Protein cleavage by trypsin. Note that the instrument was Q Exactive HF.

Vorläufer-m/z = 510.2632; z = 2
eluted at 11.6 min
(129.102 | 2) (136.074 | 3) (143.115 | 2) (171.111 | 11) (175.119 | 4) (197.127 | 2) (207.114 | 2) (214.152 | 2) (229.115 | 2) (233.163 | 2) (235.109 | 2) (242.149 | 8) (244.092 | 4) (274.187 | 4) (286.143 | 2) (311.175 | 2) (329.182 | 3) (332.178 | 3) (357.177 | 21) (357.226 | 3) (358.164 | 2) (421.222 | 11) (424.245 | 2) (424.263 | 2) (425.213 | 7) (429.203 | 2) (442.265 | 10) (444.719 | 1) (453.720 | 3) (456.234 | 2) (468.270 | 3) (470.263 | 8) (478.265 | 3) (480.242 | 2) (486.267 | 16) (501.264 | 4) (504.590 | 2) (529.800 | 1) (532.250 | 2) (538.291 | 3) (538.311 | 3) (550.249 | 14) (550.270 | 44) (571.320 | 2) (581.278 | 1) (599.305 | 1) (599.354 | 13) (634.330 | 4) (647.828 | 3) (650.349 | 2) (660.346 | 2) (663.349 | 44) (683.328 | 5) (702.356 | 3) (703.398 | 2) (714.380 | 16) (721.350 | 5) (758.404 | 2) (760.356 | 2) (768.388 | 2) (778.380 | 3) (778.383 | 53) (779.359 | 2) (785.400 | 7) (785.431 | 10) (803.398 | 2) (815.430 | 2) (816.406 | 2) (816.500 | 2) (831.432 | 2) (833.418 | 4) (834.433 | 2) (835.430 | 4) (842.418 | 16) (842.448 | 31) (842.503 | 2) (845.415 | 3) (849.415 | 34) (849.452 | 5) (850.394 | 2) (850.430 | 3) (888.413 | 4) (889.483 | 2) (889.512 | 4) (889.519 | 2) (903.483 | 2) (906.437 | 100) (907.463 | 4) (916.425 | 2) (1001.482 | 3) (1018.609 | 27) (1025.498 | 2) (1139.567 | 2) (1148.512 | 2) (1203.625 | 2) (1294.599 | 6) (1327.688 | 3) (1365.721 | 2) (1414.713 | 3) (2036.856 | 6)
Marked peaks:
* 175.12 = y1 +R
* 274.19 = y2 +V
* 421.22 = y3 +M[Oxidation]
* 550.27 = y4 +E
* 663.35 = y5 +I
* 332.18 = y5²⁺
* 778.38 = y6 +D
* 849.42 = y7 +A
* 425.21 = y7²⁺
* 906.44 = y8 +G
* 453.72 = y8²⁺
* 171.11 = b2 +LG
* 242.15 = b3 +A
* 357.18 = b4 +D
* 470.26 = b5 +I
* 599.31 = b6 +E
* 845.42 = b8 +M[Oxidation]V
* 357.23 = y3-CH4SO
* 486.27 = y4-CH4SO
* 532.25 = y4-H2O
* 599.35 = y5-CH4SO
* 714.38 = y6-CH4SO
* 760.36 = y6-H2O
* 888.41 = y8-H2O
* 444.72 = y8-H2O²⁺
* 143.12 = a2
* 214.15 = a3
* 329.18 = a4
* 442.27 = a5
* 478.27 = prec-CH4SO²⁺
* 501.26 = prec-H2O²⁺
* 244.09 = internal GAD
* 358.16 = internal DIE
First choice: LGADIEM[Oxidation]VR
Confidence in the match: very strong
Other candidates: none close
Mods: oxidation on M7 | Elemental formula: C42H74N12O15S | Intensity explained: 56% | Cleavages seen: 8 of 8 | Neutral mass: 1018.512 Da | Order not fixed by the main ion series: none